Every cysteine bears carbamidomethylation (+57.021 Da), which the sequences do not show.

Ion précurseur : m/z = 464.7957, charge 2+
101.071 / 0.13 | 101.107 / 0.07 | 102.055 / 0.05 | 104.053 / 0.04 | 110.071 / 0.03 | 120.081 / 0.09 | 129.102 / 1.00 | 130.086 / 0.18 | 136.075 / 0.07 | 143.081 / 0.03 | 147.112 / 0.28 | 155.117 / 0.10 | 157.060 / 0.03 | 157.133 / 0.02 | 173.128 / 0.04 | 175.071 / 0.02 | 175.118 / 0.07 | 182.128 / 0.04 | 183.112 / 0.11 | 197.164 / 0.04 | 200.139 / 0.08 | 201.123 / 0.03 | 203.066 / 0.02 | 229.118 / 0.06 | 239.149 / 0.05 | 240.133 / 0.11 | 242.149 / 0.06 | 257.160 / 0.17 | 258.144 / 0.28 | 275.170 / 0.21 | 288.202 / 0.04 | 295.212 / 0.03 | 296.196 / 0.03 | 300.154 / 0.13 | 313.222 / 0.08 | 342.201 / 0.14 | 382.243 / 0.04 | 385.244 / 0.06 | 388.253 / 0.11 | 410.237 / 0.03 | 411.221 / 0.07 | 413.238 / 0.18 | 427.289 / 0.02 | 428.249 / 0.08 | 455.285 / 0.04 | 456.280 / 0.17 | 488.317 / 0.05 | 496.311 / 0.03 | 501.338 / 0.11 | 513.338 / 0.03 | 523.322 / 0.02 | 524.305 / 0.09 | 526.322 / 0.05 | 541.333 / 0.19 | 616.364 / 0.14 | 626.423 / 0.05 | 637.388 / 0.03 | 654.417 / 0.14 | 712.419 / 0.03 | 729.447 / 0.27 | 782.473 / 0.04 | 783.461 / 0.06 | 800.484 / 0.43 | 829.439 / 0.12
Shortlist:
#1 KAIDLIQK: 99%
Modified residues: none | Formula: C42H77N11O12 | Precursor mass error: +1.6 ppm | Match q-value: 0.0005 | Observed mass: 927.577 Da | Order not fixed by the main ion series: none
Fragment ions:
101.071 / 0.13 immonium Q | 101.107 / 0.07 a(1) | 102.055 / 0.05 ? | 104.053 / 0.04 ? | 110.071 / 0.03 ? | 120.081 / 0.09 ? | 129.102 / 1.00 y(1)-H2O | 130.086 / 0.18 y(1)-NH3 | 136.075 / 0.07 ? | 143.081 / 0.03 ? | 147.112 / 0.28 y(1) | 155.117 / 0.10 ? | 157.060 / 0.03 ? | 157.133 / 0.02 ? | 173.128 / 0.04 ? | 175.071 / 0.02 ? | 175.118 / 0.07 ? | 182.128 / 0.04 b(2)-H2O | 183.112 / 0.11 b(2)-NH3 | 197.164 / 0.04 ? | 200.139 / 0.08 b(2) | 201.123 / 0.03 internal ID-CO | 203.066 / 0.02 ? | 229.118 / 0.06 internal ID | 239.149 / 0.05 ? | 240.133 / 0.11 ? | 242.149 / 0.06 internal IQ | 257.160 / 0.17 y(2)-H2O | 258.144 / 0.28 y(2)-NH3 | 275.170 / 0.21 y(2) | 288.202 / 0.04 ? | 295.212 / 0.03 b(3)-H2O | 296.196 / 0.03 b(3)-NH3 | 300.154 / 0.13 internal AID | 313.222 / 0.08 b(3) | 342.201 / 0.14 internal IDL | 382.243 / 0.04 ? | 385.244 / 0.06 ? | 388.253 / 0.11 y(3) | 410.237 / 0.03 b(4)-H2O | 411.221 / 0.07 b(4)-NH3 | 413.238 / 0.18 internal AIDL | 427.289 / 0.02 ? | 428.249 / 0.08 b(4) | 455.285 / 0.04 internal IDLI | 456.280 / 0.17 p-NH3++ | 488.317 / 0.05 ? | 496.311 / 0.03 ? | 501.338 / 0.11 y(4) | 513.338 / 0.03 a(5) | 523.322 / 0.02 b(5)-H2O | 524.305 / 0.09 b(5)-NH3 | 526.322 / 0.05 ? | 541.333 / 0.19 b(5) | 616.364 / 0.14 y(5) | 626.423 / 0.05 a(6) | 637.388 / 0.03 b(6)-NH3 | 654.417 / 0.14 b(6) | 712.419 / 0.03 y(6)-NH3 | 729.447 / 0.27 y(6) | 782.473 / 0.04 b(7) | 783.461 / 0.06 y(7)-NH3 | 800.484 / 0.43 y(7) | 829.439 / 0.12 ?

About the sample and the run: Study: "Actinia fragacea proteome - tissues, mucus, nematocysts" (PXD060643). Species of origin: Actinia fragacea. The sample: material: nematocysts; extract: SDT buffer protein extract, trypsin digest. Protease used: trypsin. Acquisition instrument: Q Exactive HF.